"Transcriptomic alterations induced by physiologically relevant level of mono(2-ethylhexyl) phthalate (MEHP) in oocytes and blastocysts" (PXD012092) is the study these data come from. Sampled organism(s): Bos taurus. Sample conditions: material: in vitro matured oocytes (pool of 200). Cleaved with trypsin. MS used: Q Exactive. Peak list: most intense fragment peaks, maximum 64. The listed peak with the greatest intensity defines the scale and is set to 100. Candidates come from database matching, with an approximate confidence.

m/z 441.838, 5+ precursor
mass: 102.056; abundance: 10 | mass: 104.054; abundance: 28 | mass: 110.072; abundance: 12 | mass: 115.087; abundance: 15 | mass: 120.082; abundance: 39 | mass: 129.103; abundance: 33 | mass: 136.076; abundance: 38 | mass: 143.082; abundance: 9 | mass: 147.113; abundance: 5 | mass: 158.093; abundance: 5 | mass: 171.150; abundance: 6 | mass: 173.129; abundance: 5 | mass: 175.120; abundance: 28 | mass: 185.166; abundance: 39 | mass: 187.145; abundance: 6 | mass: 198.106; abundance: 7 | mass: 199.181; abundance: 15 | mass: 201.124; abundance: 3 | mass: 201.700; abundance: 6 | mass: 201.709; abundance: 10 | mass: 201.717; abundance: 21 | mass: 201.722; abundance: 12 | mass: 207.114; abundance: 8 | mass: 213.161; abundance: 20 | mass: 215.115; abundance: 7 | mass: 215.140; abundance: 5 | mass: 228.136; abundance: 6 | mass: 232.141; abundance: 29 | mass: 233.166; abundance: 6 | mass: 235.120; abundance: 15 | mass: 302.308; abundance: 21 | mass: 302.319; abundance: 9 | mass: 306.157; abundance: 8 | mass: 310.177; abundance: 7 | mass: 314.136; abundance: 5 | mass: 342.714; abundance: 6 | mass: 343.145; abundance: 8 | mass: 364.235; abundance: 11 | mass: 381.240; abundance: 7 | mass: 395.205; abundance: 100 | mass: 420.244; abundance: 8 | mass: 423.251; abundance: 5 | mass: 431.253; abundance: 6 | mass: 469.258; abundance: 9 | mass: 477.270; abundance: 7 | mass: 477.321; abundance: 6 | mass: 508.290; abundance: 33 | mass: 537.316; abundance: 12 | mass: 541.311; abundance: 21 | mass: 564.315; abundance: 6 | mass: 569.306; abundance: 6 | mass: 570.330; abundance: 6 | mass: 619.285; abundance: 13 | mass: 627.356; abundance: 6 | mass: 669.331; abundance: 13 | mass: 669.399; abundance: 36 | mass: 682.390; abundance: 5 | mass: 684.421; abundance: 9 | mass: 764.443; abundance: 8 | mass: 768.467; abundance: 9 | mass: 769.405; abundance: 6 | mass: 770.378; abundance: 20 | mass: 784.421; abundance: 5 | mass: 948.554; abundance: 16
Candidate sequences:
  LIHLN[+0.9840]KIDPHAPSEMLYGR, probability 85%
  another sequence or form, probability 15%
PTMs: deamidation on N5 | Formula: C99H157N27O28S | Theoretical neutral mass: 2204.1412 Da | Share of listed intensity explained: 42% | Cleavages seen: 8 of 18 | Source protein: Glutathione S-transferase LANCL1 (LANCL1, F1MVX2) | Location: 137-155 | Protein's organism: Bos taurus | Observed mass: 2204.154 Da | Order taken from the database: L1-H3, N5-D8, P9-A11, P12-M15
Fragment matches: y3 (395.205), Y immonium (136.076), y4 (508.290), y2 (232.141), y1 (175.120), M immonium (104.054), b8 (948.554), a2 (199.181), int PHAPSE (619.285), H immonium (110.072), b3 (364.235), E immonium (102.056), int PHA (306.157), y2-NH3 (215.115), y3 2+ (198.106), b11 2+ (627.356), b4 (477.321), y1-NH3 (158.093), int PSE (314.136)